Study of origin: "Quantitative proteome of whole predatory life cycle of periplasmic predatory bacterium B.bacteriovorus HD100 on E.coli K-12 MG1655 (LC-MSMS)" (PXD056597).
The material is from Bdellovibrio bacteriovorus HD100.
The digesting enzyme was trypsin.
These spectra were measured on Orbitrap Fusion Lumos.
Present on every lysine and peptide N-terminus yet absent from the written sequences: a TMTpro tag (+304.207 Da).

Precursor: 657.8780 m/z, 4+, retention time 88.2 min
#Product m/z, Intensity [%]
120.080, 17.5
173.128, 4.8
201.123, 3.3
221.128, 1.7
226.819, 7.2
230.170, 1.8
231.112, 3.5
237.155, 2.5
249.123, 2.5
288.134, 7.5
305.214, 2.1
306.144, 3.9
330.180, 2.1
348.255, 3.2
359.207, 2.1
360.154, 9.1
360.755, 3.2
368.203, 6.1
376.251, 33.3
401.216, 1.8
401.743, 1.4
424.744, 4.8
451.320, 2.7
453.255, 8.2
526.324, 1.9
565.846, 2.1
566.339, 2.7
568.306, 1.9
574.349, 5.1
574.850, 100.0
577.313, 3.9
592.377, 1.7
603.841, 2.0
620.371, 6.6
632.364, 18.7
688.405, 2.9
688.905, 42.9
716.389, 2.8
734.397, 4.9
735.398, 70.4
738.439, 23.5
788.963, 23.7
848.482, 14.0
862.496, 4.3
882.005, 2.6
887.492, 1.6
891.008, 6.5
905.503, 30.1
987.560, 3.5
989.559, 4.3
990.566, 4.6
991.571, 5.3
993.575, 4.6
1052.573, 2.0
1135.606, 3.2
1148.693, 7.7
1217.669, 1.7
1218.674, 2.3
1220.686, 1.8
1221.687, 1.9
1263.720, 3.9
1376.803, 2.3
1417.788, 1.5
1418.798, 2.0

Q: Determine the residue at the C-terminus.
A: Lysine [K].

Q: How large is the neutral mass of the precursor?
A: With 1.00728 as the proton mass, (m/z − 1.00728) × 4 = 2627.483 Da.

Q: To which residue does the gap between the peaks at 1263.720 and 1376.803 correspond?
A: The match is leucine or isoleucine (L/I): gap 113.083, residue mass 113.084.

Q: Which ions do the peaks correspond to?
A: y1 +K = 451.320, y3^2 +LR = 360.755, y6^2 +TTE = 526.324, y7 +P = 1148.693, y7^2 = 574.850, y8 +D = 1263.720, y8^2 = 632.364, y9 +I = 1376.803, y9^2 = 688.905, y10^2 +V = 738.439, y11^2 +T = 788.963, y12^2 +F = 862.496, y13^2 +G = 891.008, b1 +A = 376.251, b3 +PF = 620.371, b4 +D = 735.398, b5 +L = 848.482, b6 +G = 905.503, b7 +F = 1052.573, y7-H2O^2 = 565.846, y7-NH3^2 = 566.339, y13-H2O^2 = 882.005, b6-H2O = 887.492, b8-H2O = 1135.606, a1 = 348.255, a3 = 592.377, internal TV-CO = 173.128, internal TV = 201.123, internal FT-CO = 221.128, internal FT-H2O = 231.112, internal FT = 249.123, internal GFT-H2O = 288.134, internal GFT = 306.144, internal PFD = 360.154, imm(F) = 120.080, intact tag = 305.214

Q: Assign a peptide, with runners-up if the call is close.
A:
1) APFDLGFTVIDPTTELRK [99%]

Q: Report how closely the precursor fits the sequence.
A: Compared with the calculated m/z (657.8778), the error amounts to +0.3 ppm.

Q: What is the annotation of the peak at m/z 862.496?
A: The ion y12^2 accounts for m/z 862.496: the last 12 residues (FTVIDPTTELRK), charge 2+.

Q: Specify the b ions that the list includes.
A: b1, b3, b4, b5, b6 and b7.